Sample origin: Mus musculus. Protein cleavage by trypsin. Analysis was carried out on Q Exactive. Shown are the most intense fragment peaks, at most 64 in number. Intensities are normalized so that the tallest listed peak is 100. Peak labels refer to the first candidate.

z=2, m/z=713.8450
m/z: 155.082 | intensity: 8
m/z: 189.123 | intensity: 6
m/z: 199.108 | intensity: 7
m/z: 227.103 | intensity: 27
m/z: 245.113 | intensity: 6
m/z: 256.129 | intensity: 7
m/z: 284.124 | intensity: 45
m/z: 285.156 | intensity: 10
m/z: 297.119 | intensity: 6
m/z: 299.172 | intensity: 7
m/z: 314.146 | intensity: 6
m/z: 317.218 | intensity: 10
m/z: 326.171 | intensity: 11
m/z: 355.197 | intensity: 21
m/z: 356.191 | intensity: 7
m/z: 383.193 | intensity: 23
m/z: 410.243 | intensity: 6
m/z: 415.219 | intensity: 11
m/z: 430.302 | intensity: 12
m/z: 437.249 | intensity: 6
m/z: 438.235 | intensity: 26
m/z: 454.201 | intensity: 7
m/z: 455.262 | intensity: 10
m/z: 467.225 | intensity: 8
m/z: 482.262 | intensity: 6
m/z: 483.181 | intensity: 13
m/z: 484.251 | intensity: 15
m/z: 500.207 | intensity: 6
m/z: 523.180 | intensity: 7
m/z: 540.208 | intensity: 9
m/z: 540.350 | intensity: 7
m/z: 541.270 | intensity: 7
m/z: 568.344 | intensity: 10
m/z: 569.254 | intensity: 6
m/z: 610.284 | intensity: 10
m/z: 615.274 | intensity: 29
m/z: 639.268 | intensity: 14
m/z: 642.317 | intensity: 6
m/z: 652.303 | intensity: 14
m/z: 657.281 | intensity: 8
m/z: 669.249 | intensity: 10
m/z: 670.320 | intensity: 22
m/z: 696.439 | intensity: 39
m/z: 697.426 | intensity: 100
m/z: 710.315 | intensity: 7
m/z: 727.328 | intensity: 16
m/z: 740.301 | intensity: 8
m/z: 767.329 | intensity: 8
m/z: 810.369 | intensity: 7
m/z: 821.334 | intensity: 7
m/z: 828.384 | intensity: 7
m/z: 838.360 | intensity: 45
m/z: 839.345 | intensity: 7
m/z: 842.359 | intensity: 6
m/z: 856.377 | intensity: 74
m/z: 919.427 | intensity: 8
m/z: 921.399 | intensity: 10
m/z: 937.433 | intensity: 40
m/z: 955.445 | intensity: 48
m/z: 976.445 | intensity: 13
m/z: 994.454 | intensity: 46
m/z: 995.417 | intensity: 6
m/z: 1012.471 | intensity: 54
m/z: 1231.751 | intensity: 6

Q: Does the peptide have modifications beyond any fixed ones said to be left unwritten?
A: No, nothing to report.

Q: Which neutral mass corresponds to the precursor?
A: The expression (m/z − 1.00728) × 2 evaluates to 1425.675 Da.

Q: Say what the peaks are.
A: y2 at 189.123, y4 at 415.219, b3 at 299.172, b4 at 356.191, b5 at 484.251, b6 at 541.270, b7 at 670.320, b8 at 727.328, b9 at 856.377, b10 at 955.445, b11 at 1012.471, b5-NH3 at 467.225, b7-H2O at 652.303, b8-NH3 at 710.315, b9-H2O at 838.360, b9-NH3 at 839.345, b10-H2O at 937.433, b11-H2O at 994.454, a7 at 642.317, a9 at 828.384, internal-GP at 155.082, internal-PE-CO at 199.108, internal-PE at 227.103, internal-GPE at 284.124, internal-QGQ at 314.146, internal-PEV at 326.171, internal-EVGP at 383.193

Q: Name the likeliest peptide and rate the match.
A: {"VAQGQGEGEVGPEVA": 0.99}

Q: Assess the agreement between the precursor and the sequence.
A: Using the theoretical m/z of 713.8441, one obtains an error of +1.3 ppm.